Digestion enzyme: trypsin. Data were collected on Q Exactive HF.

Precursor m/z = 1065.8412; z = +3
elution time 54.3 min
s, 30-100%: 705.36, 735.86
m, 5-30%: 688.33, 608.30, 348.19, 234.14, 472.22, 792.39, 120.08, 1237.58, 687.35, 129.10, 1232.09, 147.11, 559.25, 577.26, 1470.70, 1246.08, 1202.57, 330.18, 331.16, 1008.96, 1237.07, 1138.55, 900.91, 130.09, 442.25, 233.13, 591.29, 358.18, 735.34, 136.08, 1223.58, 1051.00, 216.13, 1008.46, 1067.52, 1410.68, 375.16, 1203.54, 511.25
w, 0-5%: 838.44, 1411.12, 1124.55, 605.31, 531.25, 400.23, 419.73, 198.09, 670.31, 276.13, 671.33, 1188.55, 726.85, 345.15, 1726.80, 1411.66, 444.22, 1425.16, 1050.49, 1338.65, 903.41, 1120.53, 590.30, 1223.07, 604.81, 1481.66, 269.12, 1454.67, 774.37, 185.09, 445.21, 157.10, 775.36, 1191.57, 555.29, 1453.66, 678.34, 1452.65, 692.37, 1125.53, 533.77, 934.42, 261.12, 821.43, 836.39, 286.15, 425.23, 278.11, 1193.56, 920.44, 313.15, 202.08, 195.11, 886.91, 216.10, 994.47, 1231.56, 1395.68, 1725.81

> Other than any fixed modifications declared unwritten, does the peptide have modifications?
Negative.

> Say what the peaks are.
[(147.11, "y1"), (234.14, "y2"), (348.19, "y3"), (511.25, "y4"), (608.30, "y5"), (705.36, "y6"), (792.39, "y7"), (920.44, "y8"), (1067.52, "y9"), (1338.65, "y12"), (1395.68, "y13"), (1725.81, "y17"), (994.47, "y19++"), (286.15, "b2"), (442.25, "b3"), (838.44, "b7"), (419.73, "b7++"), (533.77, "b10++"), (604.81, "b12++"), (678.34, "b13++"), (1470.70, "b14"), (735.86, "b14++"), (836.39, "b17++"), (900.91, "b18++"), (1008.46, "b21++"), (1138.55, "b23++"), (1202.57, "b24++"), (1246.08, "b25++"), (1481.66, "b29++"), (129.10, "y1-H2O"), (130.09, "y1-NH3"), (216.13, "y2-H2O"), (330.18, "y3-H2O"), (331.16, "y3-NH3"), (590.30, "y5-H2O"), (591.29, "y5-NH3"), (687.35, "y6-H2O"), (688.33, "y6-NH3"), (774.37, "y7-H2O"), (775.36, "y7-NH3"), (903.41, "y8-NH3"), (1050.49, "y9-NH3"), (269.12, "b2-NH3"), (425.23, "b3-NH3"), (692.37, "b6-NH3"), (821.43, "b7-NH3"), (1120.53, "b11-NH3"), (1191.57, "b12-NH3"), (1453.66, "b14-NH3"), (726.85, "b14-H2O++"), (1193.56, "b24-H2O++"), (1237.07, "b25-H2O++"), (1237.58, "b25-NH3++"), (157.10, "int SP-CO"), (185.09, "int SP"), (195.11, "int PP"), (198.09, "int QS-H2O"), (202.08, "int NS"), (216.10, "int QS"), (233.13, "int PY-CO"), (261.12, "int PY"), (276.13, "int FQ"), (278.11, "int YN"), (313.15, "int QSP"), (358.18, "int PPY"), (472.22, "int PPYN"), (559.25, "int PPYNS"), (120.08, "imm(F)"), (136.08, "imm(Y)"), (605.31, "b12++ isotope"), (1008.96, "b21++ isotope"), (1454.67, "b14-NH3 isotope"), (1726.80, "y17 isotope")]

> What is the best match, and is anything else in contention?
ERRPGIEGGNAAFDSGGEGTGLFQSPPYNSK, 0.99

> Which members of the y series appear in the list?
y1, y2, y3, y4, y5, y6, y7, y8, y9, y12, y13, y17 and y19.